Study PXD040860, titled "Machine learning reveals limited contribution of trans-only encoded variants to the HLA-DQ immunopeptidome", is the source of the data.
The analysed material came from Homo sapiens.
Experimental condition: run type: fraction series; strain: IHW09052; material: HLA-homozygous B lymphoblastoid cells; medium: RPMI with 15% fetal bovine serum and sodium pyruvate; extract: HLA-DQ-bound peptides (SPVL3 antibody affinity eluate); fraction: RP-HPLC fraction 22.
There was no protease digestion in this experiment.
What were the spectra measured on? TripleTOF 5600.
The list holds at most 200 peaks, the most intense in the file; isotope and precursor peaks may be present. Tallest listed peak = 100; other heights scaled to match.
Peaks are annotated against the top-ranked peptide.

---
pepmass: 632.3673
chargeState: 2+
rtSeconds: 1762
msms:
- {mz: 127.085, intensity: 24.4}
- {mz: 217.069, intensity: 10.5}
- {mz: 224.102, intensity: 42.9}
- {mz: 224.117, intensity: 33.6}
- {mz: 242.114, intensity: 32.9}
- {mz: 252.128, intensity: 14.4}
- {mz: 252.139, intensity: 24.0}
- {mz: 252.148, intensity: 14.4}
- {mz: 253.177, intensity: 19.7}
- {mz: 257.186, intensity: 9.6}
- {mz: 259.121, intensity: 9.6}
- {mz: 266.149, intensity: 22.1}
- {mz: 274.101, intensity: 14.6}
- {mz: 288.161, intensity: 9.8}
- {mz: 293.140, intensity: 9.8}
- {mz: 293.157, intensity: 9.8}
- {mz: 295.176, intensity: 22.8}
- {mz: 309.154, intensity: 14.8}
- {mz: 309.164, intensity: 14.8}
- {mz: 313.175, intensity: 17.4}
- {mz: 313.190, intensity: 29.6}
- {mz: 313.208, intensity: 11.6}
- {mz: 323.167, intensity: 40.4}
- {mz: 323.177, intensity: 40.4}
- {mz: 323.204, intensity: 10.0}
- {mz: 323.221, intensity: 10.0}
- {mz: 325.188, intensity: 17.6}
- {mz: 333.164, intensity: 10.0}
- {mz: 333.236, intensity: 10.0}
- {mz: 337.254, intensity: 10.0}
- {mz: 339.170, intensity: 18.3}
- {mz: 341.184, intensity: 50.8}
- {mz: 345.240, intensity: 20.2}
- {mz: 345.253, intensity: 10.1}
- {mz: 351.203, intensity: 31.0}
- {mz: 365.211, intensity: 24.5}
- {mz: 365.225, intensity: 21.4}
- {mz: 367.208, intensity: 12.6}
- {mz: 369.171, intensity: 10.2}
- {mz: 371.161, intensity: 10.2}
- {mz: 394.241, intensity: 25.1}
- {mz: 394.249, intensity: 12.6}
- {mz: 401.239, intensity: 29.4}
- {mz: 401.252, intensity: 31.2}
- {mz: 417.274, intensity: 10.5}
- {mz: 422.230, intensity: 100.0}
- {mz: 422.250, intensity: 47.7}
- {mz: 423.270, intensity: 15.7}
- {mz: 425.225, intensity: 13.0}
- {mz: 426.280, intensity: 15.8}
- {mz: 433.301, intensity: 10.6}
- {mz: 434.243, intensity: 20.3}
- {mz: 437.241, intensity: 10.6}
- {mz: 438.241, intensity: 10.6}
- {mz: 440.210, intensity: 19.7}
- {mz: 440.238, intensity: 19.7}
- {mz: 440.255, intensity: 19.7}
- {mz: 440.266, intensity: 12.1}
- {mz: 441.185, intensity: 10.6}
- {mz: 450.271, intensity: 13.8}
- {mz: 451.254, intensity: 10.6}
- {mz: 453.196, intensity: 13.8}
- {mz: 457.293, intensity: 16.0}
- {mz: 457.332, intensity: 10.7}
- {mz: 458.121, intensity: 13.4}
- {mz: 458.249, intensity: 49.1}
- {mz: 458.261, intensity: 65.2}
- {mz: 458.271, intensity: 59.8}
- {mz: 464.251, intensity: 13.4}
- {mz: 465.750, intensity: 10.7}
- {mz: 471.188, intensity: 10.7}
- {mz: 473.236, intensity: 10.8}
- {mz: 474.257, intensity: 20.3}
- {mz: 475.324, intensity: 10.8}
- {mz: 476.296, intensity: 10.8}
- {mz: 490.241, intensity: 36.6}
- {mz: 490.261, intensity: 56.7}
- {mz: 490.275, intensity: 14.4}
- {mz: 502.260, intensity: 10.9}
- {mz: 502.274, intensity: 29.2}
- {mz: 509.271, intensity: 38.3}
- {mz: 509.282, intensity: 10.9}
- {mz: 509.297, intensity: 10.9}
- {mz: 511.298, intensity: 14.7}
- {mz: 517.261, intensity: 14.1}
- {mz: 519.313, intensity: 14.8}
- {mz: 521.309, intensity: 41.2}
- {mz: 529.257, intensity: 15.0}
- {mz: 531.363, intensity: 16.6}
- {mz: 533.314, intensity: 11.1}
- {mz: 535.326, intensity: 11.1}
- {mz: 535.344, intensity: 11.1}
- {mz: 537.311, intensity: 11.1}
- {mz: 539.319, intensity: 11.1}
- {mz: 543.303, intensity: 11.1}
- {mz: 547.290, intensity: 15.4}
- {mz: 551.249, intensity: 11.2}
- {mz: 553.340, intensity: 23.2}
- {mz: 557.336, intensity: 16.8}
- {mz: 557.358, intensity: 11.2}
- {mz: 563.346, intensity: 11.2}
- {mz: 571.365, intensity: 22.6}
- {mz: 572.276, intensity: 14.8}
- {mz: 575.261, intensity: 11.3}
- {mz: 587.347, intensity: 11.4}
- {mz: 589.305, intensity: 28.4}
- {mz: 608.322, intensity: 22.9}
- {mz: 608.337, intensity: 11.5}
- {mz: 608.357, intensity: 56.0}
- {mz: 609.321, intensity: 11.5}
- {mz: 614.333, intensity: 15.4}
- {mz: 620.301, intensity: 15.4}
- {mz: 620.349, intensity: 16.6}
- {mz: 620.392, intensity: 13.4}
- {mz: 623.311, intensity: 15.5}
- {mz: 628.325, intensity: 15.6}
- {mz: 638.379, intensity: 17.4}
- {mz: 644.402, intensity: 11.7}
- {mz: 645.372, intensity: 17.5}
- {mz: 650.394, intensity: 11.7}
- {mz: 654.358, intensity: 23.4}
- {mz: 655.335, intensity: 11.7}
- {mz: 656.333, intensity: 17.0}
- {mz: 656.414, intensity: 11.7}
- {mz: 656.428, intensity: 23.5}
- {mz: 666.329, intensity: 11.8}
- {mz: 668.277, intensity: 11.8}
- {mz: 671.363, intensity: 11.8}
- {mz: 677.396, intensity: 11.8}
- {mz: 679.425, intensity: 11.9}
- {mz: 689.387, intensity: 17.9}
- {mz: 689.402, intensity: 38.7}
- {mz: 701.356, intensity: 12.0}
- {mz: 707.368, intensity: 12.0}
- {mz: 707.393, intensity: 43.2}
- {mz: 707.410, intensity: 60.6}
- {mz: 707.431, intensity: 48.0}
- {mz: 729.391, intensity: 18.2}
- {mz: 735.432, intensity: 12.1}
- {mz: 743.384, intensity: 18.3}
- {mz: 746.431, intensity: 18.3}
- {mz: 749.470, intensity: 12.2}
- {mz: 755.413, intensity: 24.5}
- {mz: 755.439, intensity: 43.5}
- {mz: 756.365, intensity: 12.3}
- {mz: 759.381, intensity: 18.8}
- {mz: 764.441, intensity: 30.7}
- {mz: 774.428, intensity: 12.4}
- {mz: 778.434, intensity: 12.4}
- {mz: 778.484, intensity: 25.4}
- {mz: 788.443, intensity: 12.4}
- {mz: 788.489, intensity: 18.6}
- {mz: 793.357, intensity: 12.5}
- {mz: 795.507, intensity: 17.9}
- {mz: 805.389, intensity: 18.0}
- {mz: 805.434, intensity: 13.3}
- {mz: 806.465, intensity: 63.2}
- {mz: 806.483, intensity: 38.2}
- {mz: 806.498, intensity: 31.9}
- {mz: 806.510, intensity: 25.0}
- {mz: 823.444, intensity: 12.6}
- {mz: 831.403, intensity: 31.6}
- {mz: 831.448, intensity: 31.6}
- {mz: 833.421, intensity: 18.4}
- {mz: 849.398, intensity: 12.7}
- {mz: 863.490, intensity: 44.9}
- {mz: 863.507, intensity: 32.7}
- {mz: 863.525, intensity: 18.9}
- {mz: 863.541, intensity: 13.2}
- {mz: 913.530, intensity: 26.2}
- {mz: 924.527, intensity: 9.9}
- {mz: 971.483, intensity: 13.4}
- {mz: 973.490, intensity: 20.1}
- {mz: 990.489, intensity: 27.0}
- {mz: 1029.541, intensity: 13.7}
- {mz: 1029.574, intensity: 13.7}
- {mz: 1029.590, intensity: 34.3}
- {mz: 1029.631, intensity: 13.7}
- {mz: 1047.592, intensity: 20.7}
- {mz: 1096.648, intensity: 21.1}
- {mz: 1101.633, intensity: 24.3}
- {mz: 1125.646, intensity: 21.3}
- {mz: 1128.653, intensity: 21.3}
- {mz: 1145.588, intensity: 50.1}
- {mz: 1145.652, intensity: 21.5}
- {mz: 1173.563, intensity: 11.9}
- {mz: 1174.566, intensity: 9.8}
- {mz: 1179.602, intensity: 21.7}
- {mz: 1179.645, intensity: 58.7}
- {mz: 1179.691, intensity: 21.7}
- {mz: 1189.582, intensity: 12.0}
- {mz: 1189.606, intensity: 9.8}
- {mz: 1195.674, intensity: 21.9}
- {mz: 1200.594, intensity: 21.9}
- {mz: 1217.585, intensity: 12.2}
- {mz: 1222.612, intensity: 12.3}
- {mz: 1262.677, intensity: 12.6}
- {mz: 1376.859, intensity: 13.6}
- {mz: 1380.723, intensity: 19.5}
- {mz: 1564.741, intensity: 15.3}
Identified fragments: y5 at 458.261, b8 at 707.410, b8-H2O at 689.402, b6 at 509.271, b9 at 806.483, b12-H2O at 1029.590, b10 at 863.507, b4 at 351.203, y4 at 401.239, y10 at 913.530, a9 at 778.484, a2 at 127.085, b3 at 252.139, b13-H2O at 1128.653, b12 at 1047.592, y5-H2O at 440.255, y7-H2O at 638.379, y6 at 557.336, b7 at 608.337, y6-H2O at 539.319
Putative IDs:
  GPPVASVVVGPSVV [very high, 99%]
Elemental formula: C58H98N14O17
Calculated monoisotopic mass: 1262.7234 Da
Precursor error: -2.7 ppm
Matched intensity: 14%
Backbone bonds with an ion: 8 of 13
Protein: Alpha-2-HS-glycoprotein (AHSG, P12763)
Order not shown by the fragments: G1-P3, A5-S6, P11-S12